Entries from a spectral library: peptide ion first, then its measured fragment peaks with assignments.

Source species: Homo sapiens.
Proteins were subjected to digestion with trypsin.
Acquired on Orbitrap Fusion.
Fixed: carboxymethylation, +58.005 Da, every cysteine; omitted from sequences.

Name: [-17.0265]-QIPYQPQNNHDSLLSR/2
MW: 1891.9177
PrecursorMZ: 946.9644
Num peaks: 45
135.5344 5
140.9277 5
175.1193 11 y1
226.1201 13 internal QP
233.1288 32 internal PY-CO
244.1692 11
261.1235 27 internal PY
262.1518 16 y2
277.0493 7
278.1504 55
322.1775 24 b3
361.1874 12
375.2376 10 y3
389.1835 95 internal PYQ
390.1374 9
457.2521 7
482.7273 11
482.8290 11
482.9037 13
489.5733 7
502.2711 8 internal IPYQ
572.2435 15
573.2435 17
575.3550 24 y5
607.8332 9
613.2905 9 b5
623.8129 8
632.8185 11
640.8257 89 y11^2
690.3824 16 y6
695.8498 16 y12-H2O^2
696.3425 44 y12-NH3^2
818.3857 11
826.4003 15 y14-NH3^2
826.9014 32
827.4269 10 y7
832.3535 8
834.9138 54 y14^2
938.9786 11
1055.5227 19 y9
1056.5449 8
1095.4529 8
1214.6508 15
1264.6029 10
1280.6394 100 y11
Certainty: 99%

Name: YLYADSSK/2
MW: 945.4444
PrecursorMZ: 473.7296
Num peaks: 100
110.0712 5
120.0810 2
126.0549 2
129.1022 26 y1-H2O
129.1137 2
130.0863 13 y1-NH3
136.0756 100 imm(Y)
147.1021 2
147.1127 27 y1
154.0498 3
157.0972 5
158.0932 2
171.0771 2
173.1285 43
173.4664 7
173.4951 6
173.5046 2
173.5475 2
175.1189 13
183.1128 8
183.1492 2
185.0926 4
185.1648 17
187.1079 3
189.0872 8
197.1294 3
199.0709 2
201.1235 8
205.1182 2
207.1129 3 internal YA-CO
213.1599 5
217.0820 8
234.1454 9 y2
235.1081 4 internal YA
240.1343 3
242.1869 2
244.1657 3
245.0769 2
248.1615 3
249.1604 67 a2
258.1453 4
260.1977 10
268.2036 2
271.1787 2
276.1577 2
277.1559 11 b2
279.6612 2
288.2052 3
321.1779 16 y3
350.1362 7 internal YAD
357.2157 6
359.2675 2
364.7007 3
371.2361 2
373.7077 43
385.7272 3
418.1944 2 y4-H2O
421.2447 3
421.7374 4
436.2062 15 y4
447.2394 2
456.2694 4
457.2492 2
487.2169 4
488.2876 2
489.2312 2 y5-H2O
500.2711 2
507.2443 22 y5
516.2889 2
558.3176 3
561.2825 2
562.3222 14
569.7955 6
572.3010 2
582.2877 2
585.3131 3
589.2490 6
600.3035 4
602.3114 2
602.4069 2
604.3347 4
605.3204 3
634.2889 2
635.2814 2
649.3560 38
652.2979 6 y6-H2O
654.3603 2
659.3461 2
660.3265 2
670.3084 79 y6
688.3177 6
695.3545 3
713.4222 3
728.3969 2
731.4341 11
733.3775 9
746.4099 34
783.3918 15 y7
790.3541 2
832.4360 2
Certainty: 99%

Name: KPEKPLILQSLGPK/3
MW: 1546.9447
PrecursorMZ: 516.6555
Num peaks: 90
120.0813 7
129.0660 3
129.1027 36 y1-H2O
136.0766 3
147.1133 7 y1
159.0927 4
166.0332 3
173.1293 100
173.4948 25
175.0713 3
175.1199 13
185.1682 3
197.1291 5
199.0710 3
199.1079 4
199.1823 4
201.1250 21
203.0684 5
211.1438 5
215.1398 8
217.0836 9
226.1569 6 b2
227.1051 9
240.1368 7
244.1676 10 y2
260.1979 5
286.1053 6
301.1894 10 y3
304.1160 7
314.1019 8
316.1529 6
325.2092 3
332.1095 4
333.2237 4
347.2249 4 b6^2
355.2006 11 b3
364.6828 22
371.7296 4 y7^2
381.2556 9
383.1234 4
389.7678 17
395.1432 4
399.1939 4
401.1365 16
404.2746 3
408.1965 7
419.1472 4
442.2755 6
446.3052 8
446.8137 4
459.2530 11
480.8845 5
483.2967 5 b4
494.2798 7
501.3107 16 y5
503.7749 7
506.7958 5
507.2993 6
510.9850 8 precursor-NH3^3
514.2241 5
536.7471 4
537.3453 5
547.2702 5
588.3546 4
597.3923 6 y11^2
601.2586 4
603.8352 8
604.3394 9
612.3486 6 y6-NH3
613.3408 5
629.3728 22 y6
631.3052 13
638.3273 3
650.4312 6
676.3151 5
693.4426 7 b6
710.4476 15 y13^2
710.9447 19 y13^2 13C
728.3606 57
732.3332 5
742.4584 44 y7
798.3621 4
806.5206 5 b7
815.3943 55
855.5433 12 y8
878.4509 7
928.4825 9
1015.5135 9
1016.5309 5
1065.6885 24 y10
Certainty: 99%

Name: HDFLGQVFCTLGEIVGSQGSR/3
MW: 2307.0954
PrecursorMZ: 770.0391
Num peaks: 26
118.3752 7
120.0811 24 imm(F)
122.0339 7
146.5773 8
160.7446 8
173.4671 100
225.4749 11
410.1981 10
416.4516 10
482.6651 9
482.7549 17
513.2509 13 b4
534.2658 17 y5
591.2887 99 y6
690.3565 75 y7
695.3108 10
698.3301 40 b6
736.3264 10
797.4015 48 b7
803.4412 30 y8
932.4764 12 y9
944.4593 18 b8
989.5062 59 y10
1105.5125 13
1189.5084 11 b10-NH3
1448.4080 11
Certainty: 99%

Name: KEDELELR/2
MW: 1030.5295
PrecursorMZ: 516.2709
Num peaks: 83
110.0713 3
112.0755 1
120.0807 2
129.0928 1
129.1022 27
130.0859 6
133.9639 1
136.0758 8
141.0670 1
142.1226 3
142.5948 1
143.1177 3
146.7683 1
147.1126 8
152.7711 1
158.0928 2 y1-NH3
173.0935 2
173.1288 2
173.4918 26
175.1190 13 y1
178.4133 2
185.1661 2
187.1442 100
197.1283 2
199.1813 3
213.1242 4
215.1392 27
240.0963 2
240.1345 5 b2-H2O
241.1188 3 b2-NH3
243.1337 4
248.1609 3
258.1089 2
258.1453 2 b2
260.1978 3
266.2342 2
271.1769 3 y2-NH3
274.1883 4
287.1306 2
288.2036 15 y2
303.1474 3
319.1995 4
320.1751 2
339.1675 1
372.1763 2 internal ELE
373.1724 2 b3
387.1481 2
397.6901 2
409.7183 2
417.2449 2 y3
419.1807 2
419.6797 3
430.2407 2
440.1797 2
447.2592 6
452.7136 3
477.2643 2
480.5728 2
480.6644 2
487.2047 2 internal EDEL
488.2872 2
498.3168 2
502.2093 2 b4
507.7627 17 precursor-NH3^2
530.3313 6 y4
558.2860 3
571.2781 3
576.3015 14
620.0945 2
659.3757 10 y5
674.3566 3
687.3372 4
705.3456 29
713.4380 6
748.6850 2
774.4032 27 y6
800.4182 5
801.4050 2
818.4301 94
847.4306 2
885.4361 5 y7-H2O
903.4474 34 y7
913.4316 3
Certainty: 99%